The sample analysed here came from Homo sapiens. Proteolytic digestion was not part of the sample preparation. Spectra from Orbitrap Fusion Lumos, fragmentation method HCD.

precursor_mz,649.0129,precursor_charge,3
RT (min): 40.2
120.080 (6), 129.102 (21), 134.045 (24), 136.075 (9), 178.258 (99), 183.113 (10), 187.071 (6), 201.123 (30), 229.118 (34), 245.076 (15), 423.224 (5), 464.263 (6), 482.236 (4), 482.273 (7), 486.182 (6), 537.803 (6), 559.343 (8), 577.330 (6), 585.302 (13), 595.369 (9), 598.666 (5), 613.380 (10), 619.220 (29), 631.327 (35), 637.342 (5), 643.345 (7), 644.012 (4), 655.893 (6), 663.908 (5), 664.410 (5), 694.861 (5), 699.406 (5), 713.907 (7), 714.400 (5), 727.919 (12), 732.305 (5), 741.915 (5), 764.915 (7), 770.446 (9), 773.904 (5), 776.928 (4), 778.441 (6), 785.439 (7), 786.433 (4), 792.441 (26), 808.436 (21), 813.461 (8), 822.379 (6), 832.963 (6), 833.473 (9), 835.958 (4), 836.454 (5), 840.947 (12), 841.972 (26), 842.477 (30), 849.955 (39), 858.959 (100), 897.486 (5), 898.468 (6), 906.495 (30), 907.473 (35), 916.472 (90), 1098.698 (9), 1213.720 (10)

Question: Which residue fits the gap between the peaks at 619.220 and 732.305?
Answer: Spacing 113.085 -> leucine or isoleucine (L/I), residue mass 113.084.

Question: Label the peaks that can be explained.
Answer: y1 = 134.05 | y6 = 619.22 | y7 = 732.31 | y13 2+ = 714.40 | y14 2+ = 764.92 | y15 2+ = 808.44 | y16 2+ = 858.96 | y17 2+ = 916.47 | b2 = 229.12 | b6 = 631.33 | b11 = 1213.72 | b12 2+ = 663.91 | b15 2+ = 813.46 | b16 2+ = 841.97 | b17 2+ = 906.50 | y2-H2O = 245.08 | y16-H2O 2+ = 849.96 | y17-H2O 2+ = 907.47 | b16-H2O 2+ = 832.96 | b17-H2O 2+ = 897.49 | a2 = 201.12 | GE internal = 187.07 | PDSGE internal = 486.18 | b12 2+ iso1 = 664.41 | b16 2+ iso1 = 842.48

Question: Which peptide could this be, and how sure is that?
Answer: IDTSTIVRKKALPDSGED [very high, 99%]

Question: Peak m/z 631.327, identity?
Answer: The ion b6 gives the peak at m/z 631.327; it corresponds to the first 6 residues (IDTSTI), charge 1+.

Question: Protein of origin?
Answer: Striatin (STRN, O43815), residues 261 to 278.